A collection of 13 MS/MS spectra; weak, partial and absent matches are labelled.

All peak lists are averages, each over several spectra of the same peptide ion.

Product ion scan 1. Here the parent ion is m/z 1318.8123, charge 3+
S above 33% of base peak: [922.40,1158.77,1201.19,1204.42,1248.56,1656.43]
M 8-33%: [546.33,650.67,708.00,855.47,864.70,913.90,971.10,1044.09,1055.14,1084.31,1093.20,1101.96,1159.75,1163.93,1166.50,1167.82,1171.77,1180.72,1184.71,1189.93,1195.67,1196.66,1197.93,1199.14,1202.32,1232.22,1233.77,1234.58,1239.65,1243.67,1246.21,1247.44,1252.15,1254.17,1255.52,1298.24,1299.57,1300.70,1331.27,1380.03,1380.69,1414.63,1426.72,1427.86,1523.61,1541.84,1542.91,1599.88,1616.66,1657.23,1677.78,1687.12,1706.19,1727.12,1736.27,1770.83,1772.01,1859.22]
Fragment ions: 546.33 y6 | 855.47 y9 | 1184.71 y12 | 1299.57 y13 | 1414.63 y14 | 708.00 y14^2 | 971.10 y18^2 | 1093.20 y20^2 | 1380.03 y25^2 | 1426.72 b12 | 1770.83 b15 | 864.70 y17-H3PO4^2 | 1044.09 y20-H3PO4^2 | 1331.27 y25-H3PO4^2 | 1204.42 b20-H2O^2 | 1656.43 b29-H3PO4^2 | 1158.77 y22-H3PO4^2 or y32-H3PO4^3 | 1541.84 b13 or b26-H2O^2 | 1300.70 y13 M+1 | 1427.86 b12 M+1
Best match: (ac)-IDLDKPEVEDDDDNDEDDS(ph)EDDDEAEGHDGEAGGR [90%]
PTMs: acetylation on the N-terminus and phosphorylation on S19
Intensity explained: 36%

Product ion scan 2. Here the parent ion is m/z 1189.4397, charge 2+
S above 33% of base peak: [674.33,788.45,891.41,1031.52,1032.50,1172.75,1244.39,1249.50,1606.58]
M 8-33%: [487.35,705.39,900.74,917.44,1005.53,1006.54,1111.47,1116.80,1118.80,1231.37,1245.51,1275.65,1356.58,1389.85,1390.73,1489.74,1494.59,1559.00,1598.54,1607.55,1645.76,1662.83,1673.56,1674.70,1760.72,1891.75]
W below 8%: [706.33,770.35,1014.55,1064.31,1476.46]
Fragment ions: 1244.39 y10 | 1673.56 y14 | 1760.72 y15 | 1891.75 y16 | 487.35 b4 | 705.39 b6 | 891.41 b8 | 1005.53 b9 | 1249.50 b11 | 1606.58 b14 | 674.33 y6-H3PO4 | 917.44 y8-H3PO4 | 1031.52 y9-H3PO4 | 1111.47 y9-H2O | 1275.65 y11-H3PO4 | 1356.58 y11-NH3 | 1598.54 y13-H2O | 1662.83 y15-H3PO4 | 1231.37 b11-H2O | 788.45 y7-H3PO4 or y14-H3PO4^2 | 706.33 b6 M+1 | 1032.50 y9-H3PO4 M+1 | 1245.51 y10 M+1 | 1607.55 b14 M+1 | 1674.70 y14 M+1
Best match: (me2)-SLEEMSGENEDNENSNNDS(ph)R [65%]; alternatively (me2)-SLEEMSGENEDNENS(ph)NNDSR [35%]

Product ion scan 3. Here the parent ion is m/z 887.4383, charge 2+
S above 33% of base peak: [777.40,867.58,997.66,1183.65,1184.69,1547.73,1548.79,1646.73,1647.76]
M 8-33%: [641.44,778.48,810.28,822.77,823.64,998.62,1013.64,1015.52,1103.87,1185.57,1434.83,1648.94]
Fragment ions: 641.44 y5 | 997.66 y8 | 1183.65 y9 | 1547.73 y12 | 1646.73 y13 | 777.40 b6 | 778.48 b6 M+1 | 998.62 y8 M+1 | 1184.69 y9 M+1 | 1548.79 y12 M+1 | 1647.76 y13 M+1
Best match: (me2)-VVNSYWLNEDSTYK(me2) [90%]
PTMs: dimethylation on the N-terminus and dimethylation on K14
Intensity explained: 71%

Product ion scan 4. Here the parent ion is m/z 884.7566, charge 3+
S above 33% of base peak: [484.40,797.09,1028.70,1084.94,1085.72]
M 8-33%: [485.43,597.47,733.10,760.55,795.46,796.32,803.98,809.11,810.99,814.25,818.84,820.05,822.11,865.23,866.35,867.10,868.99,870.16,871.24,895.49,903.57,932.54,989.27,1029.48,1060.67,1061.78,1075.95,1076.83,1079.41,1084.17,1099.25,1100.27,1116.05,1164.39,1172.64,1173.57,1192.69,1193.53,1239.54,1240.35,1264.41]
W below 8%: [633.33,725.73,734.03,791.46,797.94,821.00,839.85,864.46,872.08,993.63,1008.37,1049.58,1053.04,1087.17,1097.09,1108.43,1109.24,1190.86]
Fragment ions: 484.40 y4 | 597.47 y5 | 760.55 y6 | 932.54 y8 | 1060.67 y9 | 895.49 b8 | 1008.37 b9 | 1079.41 b10 | 1264.41 b12 | 797.09 b15^2 | 1028.70 b19^2 | 1084.94 b20^2 | 1239.54 b23^2 or y22-H2O^2 | 485.43 y4 M+1 | 1061.78 y9 M+1
Best match: (me2)-AGDST(ph)PEELANATQVQGDYLPIVR [70%]; alternatively (me2)-AGDS(ph)TPEELANATQVQGDYLPIVR [20%]

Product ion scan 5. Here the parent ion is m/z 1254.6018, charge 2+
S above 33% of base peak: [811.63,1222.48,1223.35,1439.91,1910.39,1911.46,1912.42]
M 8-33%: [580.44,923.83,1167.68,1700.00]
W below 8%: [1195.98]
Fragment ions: 1439.91 y12 | 1700.00 y14 | 1910.39 y16 | 1167.68 b11-NH3 | 1911.46 y16 M+1
Best match: SGDLPQ(deam)PIM(ox)LDPGQEFTFTIER [60%]

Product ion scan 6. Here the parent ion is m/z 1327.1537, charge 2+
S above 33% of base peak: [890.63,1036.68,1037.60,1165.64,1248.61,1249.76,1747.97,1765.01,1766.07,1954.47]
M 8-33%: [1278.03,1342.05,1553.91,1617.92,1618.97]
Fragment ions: 1036.68 y10 | 1165.64 y11 | 1553.91 y14 | 1342.05 b11 | 1617.92 b13 | 1765.01 b14 | 1747.97 b14-NH3 | 1766.07 b14 M+1
Best match: (me2)-VITW(ox)N(deam)SPKEQIFEM(ox)PTGGAAIM(ox)R [50%]; alternatively (me2)-VITW(ox)NSPKEQ(deam)IFEM(ox)PTGGAAIM(ox)R [10%]

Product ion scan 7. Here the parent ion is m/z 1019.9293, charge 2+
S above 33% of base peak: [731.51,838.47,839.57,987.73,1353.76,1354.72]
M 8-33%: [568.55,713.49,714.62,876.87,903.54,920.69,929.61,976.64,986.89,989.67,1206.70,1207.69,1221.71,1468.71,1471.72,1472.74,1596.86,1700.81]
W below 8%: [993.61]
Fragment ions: 1221.71 y11 | 1471.72 y13 | 568.55 b6 | 731.51 b7 | 1206.70 b12 | 1353.76 b13 | 1468.71 b14 | 1596.86 b15 | 713.49 b7-H2O | 1207.69 b12 M+1 | 1354.72 b13 M+1 | 1472.74 y13 M+1
Best match: SQSPPAYSSEATFDQSSSY [90%]
PTMs: none
Intensity explained: 55%

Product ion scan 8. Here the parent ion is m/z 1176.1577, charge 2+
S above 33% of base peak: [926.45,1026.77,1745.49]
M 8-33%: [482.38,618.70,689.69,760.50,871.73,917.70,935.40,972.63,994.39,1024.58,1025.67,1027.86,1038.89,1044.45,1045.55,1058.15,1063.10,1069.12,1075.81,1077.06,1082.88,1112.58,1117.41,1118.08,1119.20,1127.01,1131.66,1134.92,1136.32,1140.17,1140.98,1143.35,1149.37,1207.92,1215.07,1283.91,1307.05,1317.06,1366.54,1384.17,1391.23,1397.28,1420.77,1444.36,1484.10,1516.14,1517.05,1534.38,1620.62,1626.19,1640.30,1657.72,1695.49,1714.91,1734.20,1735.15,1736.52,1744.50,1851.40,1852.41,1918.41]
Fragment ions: 618.70 y5 | 689.69 y6 | 760.50 y7 | 926.45 y18^2 | 1026.77 y20^2 | 1207.92 b13 | 1307.05 b14 | 1734.20 b18 | 871.73 y8-H2O | 1918.41 b19-H2O
Best match: TVVSIPNGPSALAVK(me2)EAAW(ox)GLAR [90%]
PTMs: dimethylation on K15 and oxidation on W19
Intensity explained: 25%

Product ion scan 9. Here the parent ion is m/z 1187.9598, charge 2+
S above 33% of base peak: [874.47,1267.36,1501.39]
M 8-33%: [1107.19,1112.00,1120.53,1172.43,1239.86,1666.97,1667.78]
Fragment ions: 1267.36 y10 | 1501.39 y12 | 874.47 b9 | 1667.78 b16
Best match: (me2)-AIAADASVFSFGDEEEDYES(ph)D [30%]; alternatively (me2)-AIAADASVFSFGDEEEDY(ph)ESD [25%]

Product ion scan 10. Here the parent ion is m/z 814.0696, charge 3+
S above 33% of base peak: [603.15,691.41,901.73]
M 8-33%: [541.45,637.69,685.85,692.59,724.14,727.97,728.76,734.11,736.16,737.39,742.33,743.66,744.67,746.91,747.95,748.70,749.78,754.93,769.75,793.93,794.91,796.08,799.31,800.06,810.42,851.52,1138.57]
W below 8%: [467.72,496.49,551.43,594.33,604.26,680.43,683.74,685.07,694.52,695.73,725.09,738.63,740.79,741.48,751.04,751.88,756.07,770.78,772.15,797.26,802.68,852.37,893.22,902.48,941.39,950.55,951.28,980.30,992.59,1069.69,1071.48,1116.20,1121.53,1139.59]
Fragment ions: 551.43 y5 | 810.42 y7 | 1069.69 y10 | 950.55 y17^2 | 541.45 b4 | 737.39 b6 | 603.15 b10^2 | 1138.57 y11-H3PO4 | 754.93 y14-H3PO4^2 | 691.41 y19-H3PO4^3 | 637.69 b11-H3PO4^2 | 901.73 y16^2 or y17-H3PO4^2 | 1139.59 y11-H3PO4 M+1
Best match: (me2)-NELK(me2)PVPRVDS(ph)SGDVC(cam)GATFK(me2) [65%]; alternatively (me2)-NELK(me2)PVPRVDSS(ph)GDVC(cam)GATFK(me2) [25%]

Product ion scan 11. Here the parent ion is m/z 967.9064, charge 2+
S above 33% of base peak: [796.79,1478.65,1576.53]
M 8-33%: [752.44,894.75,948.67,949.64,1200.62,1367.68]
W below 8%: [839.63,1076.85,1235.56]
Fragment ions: 1200.62 y10 | 1367.68 y11 | 1576.53 b13 | 796.79 y14-H3PO4^2 | 752.44 b7-H3PO4 | 839.63 b8-H3PO4 | 1478.65 b13-H3PO4
Best match: (me2)-SEHADS(ph)DSDTFYIPSK(me2) [50%]; alternatively (me2)-SEHADSDS(ph)DTFYIPSK(me2) [15%]; alternatively (me2)-SEHADSDSDT(ph)FYIPSK(me2) [10%]; alternatively (me2)-S(ph)EHADSDSDTFYIPSK(me2) [10%]

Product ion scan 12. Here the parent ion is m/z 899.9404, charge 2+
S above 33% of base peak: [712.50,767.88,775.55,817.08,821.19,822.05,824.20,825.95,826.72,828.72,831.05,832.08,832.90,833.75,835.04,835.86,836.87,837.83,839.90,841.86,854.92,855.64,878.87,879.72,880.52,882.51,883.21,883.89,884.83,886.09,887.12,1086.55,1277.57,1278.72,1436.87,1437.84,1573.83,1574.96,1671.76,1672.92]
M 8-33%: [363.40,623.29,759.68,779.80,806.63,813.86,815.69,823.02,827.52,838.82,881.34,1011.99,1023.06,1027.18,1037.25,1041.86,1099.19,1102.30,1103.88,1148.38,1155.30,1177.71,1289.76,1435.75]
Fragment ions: 623.29 y5 | 1277.57 y11 | 767.88 y14^2 | 1671.76 y15 | 1289.76 b12 | 1573.83 y15-H3PO4 | 1278.72 y11 M+1 | 1672.92 y15 M+1
Best match: (me2)-VHEGAPDTEVLLAS(ph)PR [75%]; alternatively (me2)-VHEGAPDT(ph)EVLLASPR [15%]

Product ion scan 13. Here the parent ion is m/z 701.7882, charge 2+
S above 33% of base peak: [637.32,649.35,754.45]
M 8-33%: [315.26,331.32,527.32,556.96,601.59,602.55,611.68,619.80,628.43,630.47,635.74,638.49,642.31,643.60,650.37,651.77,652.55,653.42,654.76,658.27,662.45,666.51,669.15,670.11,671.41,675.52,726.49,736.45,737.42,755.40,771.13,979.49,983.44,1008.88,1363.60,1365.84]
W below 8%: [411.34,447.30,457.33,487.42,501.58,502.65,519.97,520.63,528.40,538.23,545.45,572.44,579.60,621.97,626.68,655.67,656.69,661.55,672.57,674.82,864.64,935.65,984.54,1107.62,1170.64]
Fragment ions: 649.35 y6 | 983.44 y10 | 754.45 b8 | 979.49 b10 | 1107.62 b11 | 736.45 b8-H2O | 650.37 y6 M+1 | 755.40 b8 M+1 | 984.54 y10 M+1
Best match: NSAM(ox)GGGYPQQGGY [90%]
PTMs: oxidation on M4
Intensity explained: 30%

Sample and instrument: The sample was taken from Arabidopsis thaliana. For these spectra the fragmentation method was CID. The fragment scans are low resolution (about ±0.5 m/z).